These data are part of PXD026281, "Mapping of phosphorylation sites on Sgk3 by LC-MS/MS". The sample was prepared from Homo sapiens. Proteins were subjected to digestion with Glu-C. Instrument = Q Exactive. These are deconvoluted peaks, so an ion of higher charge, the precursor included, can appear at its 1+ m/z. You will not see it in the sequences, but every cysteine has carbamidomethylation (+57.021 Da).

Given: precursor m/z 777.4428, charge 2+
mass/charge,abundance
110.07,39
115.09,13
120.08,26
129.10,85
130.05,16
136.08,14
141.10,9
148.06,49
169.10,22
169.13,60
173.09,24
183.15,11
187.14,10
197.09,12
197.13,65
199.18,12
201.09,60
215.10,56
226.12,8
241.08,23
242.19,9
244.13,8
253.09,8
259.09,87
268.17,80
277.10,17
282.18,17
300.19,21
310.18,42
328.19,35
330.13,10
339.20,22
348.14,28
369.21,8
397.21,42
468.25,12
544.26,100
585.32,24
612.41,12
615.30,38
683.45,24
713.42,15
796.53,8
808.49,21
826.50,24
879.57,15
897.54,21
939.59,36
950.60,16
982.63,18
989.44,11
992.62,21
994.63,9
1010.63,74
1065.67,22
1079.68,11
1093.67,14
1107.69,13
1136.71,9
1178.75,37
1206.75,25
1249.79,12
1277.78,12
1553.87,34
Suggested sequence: [Acetyl]-ATLKEKLIAPVAEE (98%)
PTMs: acetylation on the N-terminus; Molecular formula: C70H120N16O23; Calculated monoisotopic mass: 1552.8712 Da; Precursor mass error: -0.1 ppm; Share of listed intensity explained: 75%; Cleavages seen: 11 of 13; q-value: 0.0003; Species: Homo sapiens; Order not shown by the fragments: A1-T2, K4-E5
Peaks accounted for:
- 148.06: y_1
- 277.10: y_2
- 348.14: y_3
- 544.26: y_5
- 615.30: y_6
- 215.10: b_2
- 328.19: b_3
- 585.32: b_5
- 713.42: b_6
- 826.50: b_7
- 939.59: b_8
- 1010.63: b_9
- 1107.69: b_10
- 1206.75: b_11
- 1277.78: b_12
- 130.05: y_1-H2O
- 259.09: y_2-H2O
- 330.13: y_3-H2O
- 197.09: b_2-H2O
- 310.18: b_3-H2O
- 808.49: b_7-H2O
- 992.62: b_9-H2O
- 300.19: a_3
- 982.63: a_9
- 1079.68: a_10
- 1178.75: a_11
- 1249.79: a_12
- 1553.87: p
- 141.10: int(AP-CO)
- 169.10: int(AP)
- 169.13: int(PV-CO)
- 173.09: int(AE-CO)
- 197.13: int(PV)
- 201.09: int(AE)
- 242.19: int(LK)
- 268.17: int(APV)
- 282.18: int(IAP)
- 339.20: int(APVA)
- 397.21: int(PVAE)